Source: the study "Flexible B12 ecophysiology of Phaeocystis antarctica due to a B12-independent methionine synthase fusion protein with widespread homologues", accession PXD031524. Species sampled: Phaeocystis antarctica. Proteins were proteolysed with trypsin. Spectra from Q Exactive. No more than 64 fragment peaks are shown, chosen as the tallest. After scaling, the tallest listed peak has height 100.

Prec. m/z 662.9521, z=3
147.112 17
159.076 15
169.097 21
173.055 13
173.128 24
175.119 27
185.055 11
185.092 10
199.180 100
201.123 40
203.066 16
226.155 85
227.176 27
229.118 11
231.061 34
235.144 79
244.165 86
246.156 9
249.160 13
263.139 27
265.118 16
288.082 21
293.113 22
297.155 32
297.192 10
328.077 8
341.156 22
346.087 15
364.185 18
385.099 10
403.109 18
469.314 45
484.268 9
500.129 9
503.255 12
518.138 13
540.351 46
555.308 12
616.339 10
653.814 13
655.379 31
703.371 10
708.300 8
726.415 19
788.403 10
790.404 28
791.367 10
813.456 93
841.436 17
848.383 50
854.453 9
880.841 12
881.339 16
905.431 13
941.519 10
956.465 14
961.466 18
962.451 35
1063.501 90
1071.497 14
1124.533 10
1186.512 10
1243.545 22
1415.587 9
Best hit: LLDDDGDGDDN(deam)DADAPKPK
Match probability: 0.99
PTMs: deamidation on N11 | Precursor mass error: +0.3 ppm | Bonds covered: 13 of 18 | Protein match: Uncharacterized protein (PANT1444_LOCUS13378, A0A7S0EUJ4) | Protein positions: 120-138 | Order not shown by the fragments: G6-D7, P16-K17
Fragment annotation: 147.11 y(1) | 244.17 y(2) | 469.31 y(4) | 540.35 y(5) | 655.38 y(6) | 726.42 y(7) | 841.44 y(8) | 956.47 y(9) | 1071.50 y(10) | 1186.51 y(11) | 1243.55 y(12) | 1415.59 y(14) | 708.30 y(14)++ | 880.84 y(17)++ | 227.18 b(2) | 226.16 y(2)-H2O | 199.18 a(2) | 288.08 internal DDG | 297.19 internal APK | 346.09 internal DDD | 403.11 internal DDDG | 881.34 y(17)++ isotope